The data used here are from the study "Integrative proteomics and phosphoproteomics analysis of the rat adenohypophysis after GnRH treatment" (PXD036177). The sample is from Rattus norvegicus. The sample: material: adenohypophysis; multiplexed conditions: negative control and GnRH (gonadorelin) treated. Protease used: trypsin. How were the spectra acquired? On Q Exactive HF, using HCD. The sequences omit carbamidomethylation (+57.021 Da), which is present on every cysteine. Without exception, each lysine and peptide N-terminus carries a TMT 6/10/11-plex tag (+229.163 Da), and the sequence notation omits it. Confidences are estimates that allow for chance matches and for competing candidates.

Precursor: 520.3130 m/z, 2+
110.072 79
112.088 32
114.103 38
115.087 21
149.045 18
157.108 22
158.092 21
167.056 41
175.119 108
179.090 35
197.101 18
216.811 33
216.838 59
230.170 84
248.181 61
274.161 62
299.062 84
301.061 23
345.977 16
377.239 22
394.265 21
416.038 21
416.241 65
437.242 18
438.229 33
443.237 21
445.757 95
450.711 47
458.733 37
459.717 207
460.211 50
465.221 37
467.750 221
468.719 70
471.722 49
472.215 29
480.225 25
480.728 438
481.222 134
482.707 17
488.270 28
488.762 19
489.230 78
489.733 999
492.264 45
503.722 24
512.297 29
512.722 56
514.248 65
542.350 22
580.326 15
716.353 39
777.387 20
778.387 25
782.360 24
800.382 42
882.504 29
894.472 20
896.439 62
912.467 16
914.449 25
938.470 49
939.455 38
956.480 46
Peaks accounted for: {"175.119": "y1 +R", "542.350": "b3 +NVV", "157.108": "y1-H2O", "158.092": "y1-NH3", "580.326": "y5-NH3", "110.072": "imm H", "112.088": "imm R-NH3", "230.170": "cleaved tag"}
Ranked matches:
  NVVHSVR (75%)
  something unlisted (25%)
Precursor neutral mass: 1038.611 Da